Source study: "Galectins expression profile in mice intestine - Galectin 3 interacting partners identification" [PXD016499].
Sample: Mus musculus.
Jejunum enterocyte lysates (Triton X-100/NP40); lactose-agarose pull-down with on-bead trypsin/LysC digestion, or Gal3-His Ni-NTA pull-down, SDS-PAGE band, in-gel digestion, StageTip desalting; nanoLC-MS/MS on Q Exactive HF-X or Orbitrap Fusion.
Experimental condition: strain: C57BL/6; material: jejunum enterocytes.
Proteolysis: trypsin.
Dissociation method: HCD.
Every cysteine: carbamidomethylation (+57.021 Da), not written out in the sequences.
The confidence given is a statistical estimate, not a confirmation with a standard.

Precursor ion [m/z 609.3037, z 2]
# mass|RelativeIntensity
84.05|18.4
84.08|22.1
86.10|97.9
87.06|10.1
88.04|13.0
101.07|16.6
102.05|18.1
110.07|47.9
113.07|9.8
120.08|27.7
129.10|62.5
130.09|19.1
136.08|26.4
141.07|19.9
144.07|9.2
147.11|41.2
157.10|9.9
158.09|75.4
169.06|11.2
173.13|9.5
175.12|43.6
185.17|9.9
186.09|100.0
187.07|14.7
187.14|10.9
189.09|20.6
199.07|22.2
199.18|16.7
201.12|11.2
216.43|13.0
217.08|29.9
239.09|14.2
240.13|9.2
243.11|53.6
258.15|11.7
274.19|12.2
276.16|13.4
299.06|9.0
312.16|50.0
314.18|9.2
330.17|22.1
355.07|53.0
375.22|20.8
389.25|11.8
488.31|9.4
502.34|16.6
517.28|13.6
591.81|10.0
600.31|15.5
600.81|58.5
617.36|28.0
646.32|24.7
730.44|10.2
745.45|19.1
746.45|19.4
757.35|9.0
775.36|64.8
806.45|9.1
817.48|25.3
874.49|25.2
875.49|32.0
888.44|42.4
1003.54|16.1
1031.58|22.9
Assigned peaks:
175.12  y1
274.19  y2
517.28  y4
646.32  y5
775.36  y6
888.44  y7
217.08  b2
330.17  b3
158.09  y1-NH3
757.35  y6-H2O
199.07  b2-H2O
312.16  b3-H2O
88.04  a1
189.09  a2
84.05  Imm-E-H2O
86.10  Imm-L/I
87.06  Imm-N
102.05  Imm-E
Best hit: DTLLEENEVR
Confidence in the match: very high, 99%
Runners-up: nothing close
Elemental formula: C50H84N14O21
Monoisotopic mass: 1216.5935 Da
Precursor mass error: -0.6 ppm
Explained intensity: 36%
Bonds covered: 7 of 9
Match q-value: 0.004
From protein: Alpha-parvin (Parva, Q9EPC1)
Species: Mus musculus
Precursor neutral mass: 1216.593 Da
Residues whose order the peaks leave open: D1-T2, N7-E8